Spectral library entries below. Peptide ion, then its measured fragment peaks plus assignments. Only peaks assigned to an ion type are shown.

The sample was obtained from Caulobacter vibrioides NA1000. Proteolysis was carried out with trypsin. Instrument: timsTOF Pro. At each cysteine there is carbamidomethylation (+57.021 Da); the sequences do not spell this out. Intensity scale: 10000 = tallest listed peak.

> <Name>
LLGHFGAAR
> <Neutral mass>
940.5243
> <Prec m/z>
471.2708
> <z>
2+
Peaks
229.13 | 195 [y_2-NH3]
257.14 | 253 [internal HF-CO]
276.13 | 233 [internal FGA]
285.13 | 417 [internal HF]
300.17 | 494 [y_3-NH3]
342.15 | 667 [internal GHF]
357.19 | 342 [y_4-NH3]
374.21 | 5874 [y_4]
421.26 | 448 [b_4]
504.25 | 919 [y_5-NH3]
521.28 | 9019 [y_5]
658.34 | 5521 [y_6]
698.33 | 1169 [y_7-NH3]
715.36 | 10000 [y_7]
767.42 | 230 [b_8]
828.45 | 4114 [y_8]
941.53 | 884 [p]
END
Confidence in the match: secure, 99%